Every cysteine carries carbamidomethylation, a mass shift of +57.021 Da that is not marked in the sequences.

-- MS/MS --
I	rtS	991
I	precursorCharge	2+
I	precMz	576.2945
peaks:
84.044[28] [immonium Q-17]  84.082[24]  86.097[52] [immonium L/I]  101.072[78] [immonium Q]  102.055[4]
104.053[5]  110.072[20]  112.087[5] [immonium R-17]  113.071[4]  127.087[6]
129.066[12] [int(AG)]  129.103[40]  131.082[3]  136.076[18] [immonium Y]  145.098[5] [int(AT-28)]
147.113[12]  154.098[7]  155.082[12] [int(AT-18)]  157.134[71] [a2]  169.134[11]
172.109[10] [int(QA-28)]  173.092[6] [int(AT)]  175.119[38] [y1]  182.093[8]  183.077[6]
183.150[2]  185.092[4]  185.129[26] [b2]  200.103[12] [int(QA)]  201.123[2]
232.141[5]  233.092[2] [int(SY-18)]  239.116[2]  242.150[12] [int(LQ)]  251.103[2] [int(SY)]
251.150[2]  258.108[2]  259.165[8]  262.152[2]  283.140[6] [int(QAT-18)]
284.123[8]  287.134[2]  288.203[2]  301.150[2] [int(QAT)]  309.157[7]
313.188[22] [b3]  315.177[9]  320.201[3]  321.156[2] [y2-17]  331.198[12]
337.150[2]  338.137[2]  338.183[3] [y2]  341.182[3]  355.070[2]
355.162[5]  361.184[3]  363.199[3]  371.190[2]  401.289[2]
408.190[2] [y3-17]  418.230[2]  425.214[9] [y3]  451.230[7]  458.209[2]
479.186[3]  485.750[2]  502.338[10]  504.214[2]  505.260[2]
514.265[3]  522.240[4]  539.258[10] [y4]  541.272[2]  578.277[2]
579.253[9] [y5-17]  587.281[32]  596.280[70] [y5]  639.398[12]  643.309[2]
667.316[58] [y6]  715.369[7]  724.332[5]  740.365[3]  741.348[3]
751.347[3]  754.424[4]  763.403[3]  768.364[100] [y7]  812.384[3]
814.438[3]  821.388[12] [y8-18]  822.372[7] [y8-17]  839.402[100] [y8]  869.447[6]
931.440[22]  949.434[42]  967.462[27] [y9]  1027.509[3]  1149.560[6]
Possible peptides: {"ALQATAGNSYR": 0.99}
Bond coverage: 9 of 10 | Precursor neutral mass: 1150.574 Da | Residues the ladder does not order: A1-L2

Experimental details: Organism(s): Ovis aries. In a sheep model of lymphatic injury, one of two parallel hind-limb lymphatic collecting vessels was ligated while the contralateral limb served as internal control. Lymphatic muscle cells were grown out from remodeled and control vessels, pooled by leg of origin across three sheep, and compared by label-free bottom-up proteomics to assess mitochondrial dysfunction and oxidative stress. Sample conditions: material: primary lymphatic muscle cells (cultured); medium: DMEM high glucose with 10% fetal bovine serum; pooling: cells pooled from three sheep by leg of origin. The proteins were cleaved with trypsin. MS/MS acquired on Q Exactive.